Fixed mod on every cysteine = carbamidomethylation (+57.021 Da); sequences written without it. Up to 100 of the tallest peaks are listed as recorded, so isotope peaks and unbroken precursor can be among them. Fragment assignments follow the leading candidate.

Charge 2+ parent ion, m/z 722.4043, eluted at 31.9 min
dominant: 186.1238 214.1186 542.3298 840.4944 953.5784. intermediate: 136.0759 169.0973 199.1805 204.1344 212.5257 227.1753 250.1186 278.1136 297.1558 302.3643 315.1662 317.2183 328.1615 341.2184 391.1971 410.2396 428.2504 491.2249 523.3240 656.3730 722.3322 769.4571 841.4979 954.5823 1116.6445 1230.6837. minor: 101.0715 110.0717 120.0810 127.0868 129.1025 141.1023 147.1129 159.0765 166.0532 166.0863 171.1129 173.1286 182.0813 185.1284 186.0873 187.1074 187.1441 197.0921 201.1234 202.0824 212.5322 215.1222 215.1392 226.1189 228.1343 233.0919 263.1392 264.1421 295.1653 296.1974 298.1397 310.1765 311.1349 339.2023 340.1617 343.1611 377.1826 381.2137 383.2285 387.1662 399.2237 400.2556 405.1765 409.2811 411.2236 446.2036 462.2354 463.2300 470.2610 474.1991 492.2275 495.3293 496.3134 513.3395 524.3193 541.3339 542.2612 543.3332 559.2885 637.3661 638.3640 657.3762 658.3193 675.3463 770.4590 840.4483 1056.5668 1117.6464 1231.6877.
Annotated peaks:
mz,ion
101.0715,immonium Q
129.1025,y1-H2O
136.0759,immonium Y
147.1129,y1
171.1129,LG internal
185.1284,IA internal
186.1238,a2
187.1074,y2-NH3
197.0921,b2-NH3
204.1344,y2
214.1186,b2
215.1222,b2 iso1
226.1189,PQ internal
228.1343,IN internal
250.1186,NY-CO internal
278.1136,NY internal
311.1349,b3-NH3
317.2183,y3
328.1615,b3
339.2023,PQL internal
340.1617,NPQ internal
377.1826,VNY internal
391.1971,NYI internal
428.2504,y4-NH3
462.2354,NYIA internal
463.2300,a4
474.1991,b4-NH3
491.2249,b4
492.2275,b4 iso1
542.3298,y5
543.3332,y5 iso1
656.3730,y6
657.3762,y6 iso1
658.3193,b6-NH3
675.3463,b6
769.4571,y7
770.4590,y7 iso1
840.4944,y8
841.4979,y8 iso1
953.5784,y9
954.5823,y9 iso1
1116.6445,y10
1117.6464,y10 iso1
1230.6837,y11
1231.6877,y11 iso1
Sequences that fit:
1) NVNYIAINPQLGK: 99%
Modified residues: none
Error: +4.1 ppm
Intensity explained: 64%
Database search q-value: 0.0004

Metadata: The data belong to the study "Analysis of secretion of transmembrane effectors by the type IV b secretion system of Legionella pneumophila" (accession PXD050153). Taxonomy: Legionella pneumophila. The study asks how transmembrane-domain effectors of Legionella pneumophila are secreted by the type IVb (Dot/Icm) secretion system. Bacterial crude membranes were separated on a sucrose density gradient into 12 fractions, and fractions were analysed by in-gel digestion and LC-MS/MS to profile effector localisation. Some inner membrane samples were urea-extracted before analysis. Digested with trypsin. For these measurements the instrument was Q Exactive and fragmentation was done by HCD.